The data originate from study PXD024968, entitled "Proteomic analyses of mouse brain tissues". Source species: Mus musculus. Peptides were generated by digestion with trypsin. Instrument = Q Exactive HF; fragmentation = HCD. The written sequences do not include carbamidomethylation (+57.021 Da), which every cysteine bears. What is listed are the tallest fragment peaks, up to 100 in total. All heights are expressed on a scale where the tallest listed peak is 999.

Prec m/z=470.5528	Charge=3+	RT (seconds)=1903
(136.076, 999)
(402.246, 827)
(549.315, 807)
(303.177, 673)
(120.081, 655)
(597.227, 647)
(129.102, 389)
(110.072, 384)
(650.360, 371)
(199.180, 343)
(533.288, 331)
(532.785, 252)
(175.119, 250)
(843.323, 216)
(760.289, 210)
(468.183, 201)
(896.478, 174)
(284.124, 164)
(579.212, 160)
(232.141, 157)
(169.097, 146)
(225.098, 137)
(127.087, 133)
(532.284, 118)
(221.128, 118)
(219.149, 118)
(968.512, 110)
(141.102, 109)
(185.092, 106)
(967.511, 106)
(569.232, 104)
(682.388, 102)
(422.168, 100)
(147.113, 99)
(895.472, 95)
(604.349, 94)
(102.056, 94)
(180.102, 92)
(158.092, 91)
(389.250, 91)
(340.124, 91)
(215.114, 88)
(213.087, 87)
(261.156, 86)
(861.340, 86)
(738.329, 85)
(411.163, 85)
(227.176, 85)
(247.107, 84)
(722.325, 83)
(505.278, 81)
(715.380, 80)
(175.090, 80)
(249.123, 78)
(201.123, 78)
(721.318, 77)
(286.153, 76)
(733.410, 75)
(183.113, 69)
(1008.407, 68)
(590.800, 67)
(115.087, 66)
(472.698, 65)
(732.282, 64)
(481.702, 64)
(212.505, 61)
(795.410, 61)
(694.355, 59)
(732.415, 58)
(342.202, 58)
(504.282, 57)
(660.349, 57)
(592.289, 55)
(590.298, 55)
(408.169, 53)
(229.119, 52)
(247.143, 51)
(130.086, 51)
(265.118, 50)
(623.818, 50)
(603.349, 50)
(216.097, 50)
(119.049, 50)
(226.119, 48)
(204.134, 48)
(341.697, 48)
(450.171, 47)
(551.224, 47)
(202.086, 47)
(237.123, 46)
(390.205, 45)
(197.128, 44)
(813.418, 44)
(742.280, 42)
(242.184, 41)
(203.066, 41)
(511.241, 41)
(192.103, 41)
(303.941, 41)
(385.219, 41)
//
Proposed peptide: HSDAGEYTFVAGR - high
PTMs: none; Monoisotopic mass: 1408.6371 Da; Explained intensity: 61%; From protein: Titin (Ttn, A2ASS6); Measured neutral mass: 1408.637 Da
Assigned peaks: 175.119: y1, 232.141: y2, 303.177: y3, 402.246: y4, 549.315: y5, 650.360: y6, 813.418: y7, 225.098: b2, 340.124: b3, 411.163: b4, 468.183: b5, 597.227: b6, 760.289: b7, 861.340: b8, 1008.407: b9, 158.092: y1-NH3, 215.114: y2-NH3, 286.153: y3-NH3, 385.219: y4-NH3, 532.284: y5-NH3, 795.410: y7-H2O, 450.171: b5-H2O, 579.212: b6-H2O, 742.280: b7-H2O, 843.323: b8-H2O, 422.168: b8-H2O 2+, 569.232: a6, 203.066: int SD, 219.149: int FV-CO, 221.128: int TF-CO, 237.123: int YT-CO, 247.107: int YT-H2O, 247.143: int FV, 249.123: int TF, 265.118: int YT, 102.056: imm. E, 110.072: imm. H, 120.081: imm. F, 136.076: imm. Y